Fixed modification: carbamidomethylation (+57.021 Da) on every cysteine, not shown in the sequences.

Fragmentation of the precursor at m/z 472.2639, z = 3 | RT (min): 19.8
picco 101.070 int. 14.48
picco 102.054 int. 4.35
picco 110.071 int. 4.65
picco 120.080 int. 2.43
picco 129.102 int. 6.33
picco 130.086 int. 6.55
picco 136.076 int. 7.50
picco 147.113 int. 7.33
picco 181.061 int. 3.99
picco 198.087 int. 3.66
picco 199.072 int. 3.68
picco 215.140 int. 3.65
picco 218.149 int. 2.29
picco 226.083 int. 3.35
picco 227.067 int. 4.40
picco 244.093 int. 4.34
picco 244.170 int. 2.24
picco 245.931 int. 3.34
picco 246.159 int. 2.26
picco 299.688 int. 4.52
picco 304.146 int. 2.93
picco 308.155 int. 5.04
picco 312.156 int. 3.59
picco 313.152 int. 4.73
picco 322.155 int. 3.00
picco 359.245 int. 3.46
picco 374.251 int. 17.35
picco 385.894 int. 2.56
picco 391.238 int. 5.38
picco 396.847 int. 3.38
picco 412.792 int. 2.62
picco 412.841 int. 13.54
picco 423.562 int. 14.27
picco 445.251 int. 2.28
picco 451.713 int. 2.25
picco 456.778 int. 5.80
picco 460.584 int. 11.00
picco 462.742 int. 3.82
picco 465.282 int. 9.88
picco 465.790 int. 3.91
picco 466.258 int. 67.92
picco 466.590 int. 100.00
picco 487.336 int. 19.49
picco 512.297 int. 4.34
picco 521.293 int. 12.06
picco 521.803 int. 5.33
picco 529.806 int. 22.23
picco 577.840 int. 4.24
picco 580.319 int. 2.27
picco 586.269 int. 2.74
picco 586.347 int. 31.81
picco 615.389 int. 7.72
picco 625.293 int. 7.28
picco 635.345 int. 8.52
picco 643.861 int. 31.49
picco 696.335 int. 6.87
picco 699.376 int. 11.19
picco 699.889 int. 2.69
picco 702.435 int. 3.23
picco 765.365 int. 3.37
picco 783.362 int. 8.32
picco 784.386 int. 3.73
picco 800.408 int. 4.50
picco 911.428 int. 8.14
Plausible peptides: {"QDLERASQLARK": "99%"}
Modifications: none; Molecular formula: C58H103N21O20; Monoisotopic mass: 1413.7688 Da; Precursor mass error: +0.7 ppm; Bond coverage: 8 of 11; From protein: Utrophin (UTRN, P46939); Protein positions: 1537-1548; Organism: Homo sapiens
Explained peaks:
101.07: a1
102.05: immonium E
129.10: y1-H2O
130.09: y1-NH3
147.11: y1
226.08: b2-H2O
227.07: b2-NH3
244.09: b2
244.17: y4 2+
299.69: y5-NH3 2+
313.15: b5-NH3 2+
374.25: y3
456.78: y8-NH3 2+
465.28: y8 2+
466.26: precursor-H2O 3+
466.59: precursor-NH3 3+
487.34: y4
521.29: y9-NH3 2+
529.81: y9 2+
577.84: y10-NH3 2+
586.35: y10 2+
615.39: y5
625.29: b5-NH3
635.35: y11-NH3 2+
643.86: y11 2+
696.34: b6-NH3
783.36: b7-NH3
911.43: b8-NH3

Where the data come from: Biological source: Homo sapiens. Digestion enzyme: trypsin. Dissociation method: HCD.